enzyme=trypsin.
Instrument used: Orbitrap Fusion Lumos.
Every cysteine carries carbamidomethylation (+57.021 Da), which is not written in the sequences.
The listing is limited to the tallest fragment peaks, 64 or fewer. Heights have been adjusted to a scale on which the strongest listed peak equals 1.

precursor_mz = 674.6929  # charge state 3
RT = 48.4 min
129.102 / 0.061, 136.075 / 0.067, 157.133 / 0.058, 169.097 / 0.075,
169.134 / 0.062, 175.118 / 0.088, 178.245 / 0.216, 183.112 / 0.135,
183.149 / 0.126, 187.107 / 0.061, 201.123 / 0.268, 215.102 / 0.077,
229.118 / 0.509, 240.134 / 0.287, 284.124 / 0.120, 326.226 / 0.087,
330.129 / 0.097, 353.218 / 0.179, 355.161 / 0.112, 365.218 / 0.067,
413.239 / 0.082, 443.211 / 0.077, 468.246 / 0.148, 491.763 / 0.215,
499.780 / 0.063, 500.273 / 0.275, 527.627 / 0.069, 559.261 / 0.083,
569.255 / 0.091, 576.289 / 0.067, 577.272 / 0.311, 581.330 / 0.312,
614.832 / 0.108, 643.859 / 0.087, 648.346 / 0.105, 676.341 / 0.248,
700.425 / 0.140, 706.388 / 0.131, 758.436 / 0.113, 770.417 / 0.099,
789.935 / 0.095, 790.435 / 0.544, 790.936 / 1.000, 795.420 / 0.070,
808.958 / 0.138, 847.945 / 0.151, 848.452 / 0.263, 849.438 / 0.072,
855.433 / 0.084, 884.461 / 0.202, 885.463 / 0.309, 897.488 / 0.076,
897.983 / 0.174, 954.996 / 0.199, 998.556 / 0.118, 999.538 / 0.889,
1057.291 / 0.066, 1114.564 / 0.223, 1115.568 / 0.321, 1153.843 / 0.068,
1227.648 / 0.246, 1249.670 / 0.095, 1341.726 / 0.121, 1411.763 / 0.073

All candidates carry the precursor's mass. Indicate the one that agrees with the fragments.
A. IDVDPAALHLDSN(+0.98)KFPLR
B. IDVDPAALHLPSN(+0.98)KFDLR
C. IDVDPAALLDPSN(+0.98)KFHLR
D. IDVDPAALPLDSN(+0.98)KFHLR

C

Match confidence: 95%
Fragment matches: internal-PA 169.097; y1 175.118; internal-DV-CO 187.107; a2 201.123; internal-DV 215.102; b2 229.118; internal-PAA 240.134; internal-DPA 284.124; internal-DVD 330.129; internal-PAAL 353.218; internal-DPAA 355.161; internal-ALLD 413.239; b4 443.211; y8-NH3 2+ 491.763; y8 2+ 500.273; internal-PAALLD 581.330; y5 700.425; y12 2+ 706.388; y14 2+ 790.435; y14 2+ isotope 790.936; b8 795.420; y15 2+ 847.945; y15 2+ isotope 848.452; y7-H2O 884.461; y7-NH3 885.463; y16 2+ 897.488; y17 2+ 954.996; y8 999.538; y9 1114.564; y10 1227.648; y12 1411.763